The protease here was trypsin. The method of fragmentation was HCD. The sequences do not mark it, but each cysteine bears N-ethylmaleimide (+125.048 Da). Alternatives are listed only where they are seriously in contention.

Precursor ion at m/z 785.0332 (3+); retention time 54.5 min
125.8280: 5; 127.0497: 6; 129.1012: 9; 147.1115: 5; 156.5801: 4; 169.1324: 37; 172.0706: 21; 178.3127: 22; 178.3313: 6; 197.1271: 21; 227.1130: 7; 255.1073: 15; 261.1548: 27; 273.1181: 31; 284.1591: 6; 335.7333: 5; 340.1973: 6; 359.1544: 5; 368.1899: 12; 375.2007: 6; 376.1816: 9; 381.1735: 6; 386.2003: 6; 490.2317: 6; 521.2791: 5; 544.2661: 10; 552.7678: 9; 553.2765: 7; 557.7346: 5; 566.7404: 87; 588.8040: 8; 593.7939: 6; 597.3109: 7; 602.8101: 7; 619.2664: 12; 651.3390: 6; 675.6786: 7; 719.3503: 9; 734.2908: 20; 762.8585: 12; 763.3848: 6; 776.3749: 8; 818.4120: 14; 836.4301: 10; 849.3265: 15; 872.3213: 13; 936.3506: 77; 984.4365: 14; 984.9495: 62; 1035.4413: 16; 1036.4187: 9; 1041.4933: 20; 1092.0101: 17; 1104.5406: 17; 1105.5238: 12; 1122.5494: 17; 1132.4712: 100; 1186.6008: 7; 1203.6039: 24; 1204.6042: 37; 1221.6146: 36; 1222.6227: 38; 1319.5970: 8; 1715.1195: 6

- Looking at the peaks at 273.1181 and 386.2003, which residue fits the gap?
  The two peaks differ by 113.0822; this matches leucine or isoleucine (L/I), residue mass 113.0841.

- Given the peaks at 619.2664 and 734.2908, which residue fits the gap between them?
  The gap comes to 115.0244. The residue that fits is asparagine (N) with deamidation, residue mass 115.0269.

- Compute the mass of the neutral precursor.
  The m/z less the proton mass (1.00728), all multiplied by 3, is 2352.078 Da.

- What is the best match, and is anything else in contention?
  GNTIGNIVHESVPVSDN[Deamidated]EDNNK, 85%; GNTIGNIVHESVPVSDNEDN[Deamidated]NK, 10%
The peaks do not settle the modification site.

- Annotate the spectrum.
  y10+ at 1132.47; y10++ at 566.74; y8+ at 936.35; b12+ iso1 at 1222.62; int. VP-CO at 169.13; b12-NH3+ at 1204.60; b12+ at 1221.61; b3+ at 273.12; y2+ at 261.15; b12-H2O+ at 1203.60; int. VP at 197.13; b2+ at 172.07; y6+ at 734.29; b11-H2O+ at 1104.54; b11+ at 1122.55; b3-H2O+ at 255.11; y7+ at 849.33; y18++ at 984.44; b11-NH3+ at 1105.52; y5+ at 619.27; b4-H2O+ at 368.19; y1-H2O+ at 129.10; b11-H2O++ at 552.77; b4+ at 386.20; y4+ at 490.23; int. SVP at 284.16; y3+ at 375.20; y1+ at 147.11; y10-H2O++ at 557.73

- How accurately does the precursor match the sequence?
  Theory gives m/z 785.0349; the error is then -2.2 ppm.

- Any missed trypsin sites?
  None.

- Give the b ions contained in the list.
  b2, b3, b4, b11 and b12.

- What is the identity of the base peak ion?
  The ion y10+ gives the peak at m/z 1132.4712; it corresponds to the last 10 residues (PVSDNEDNNK), charge 1+.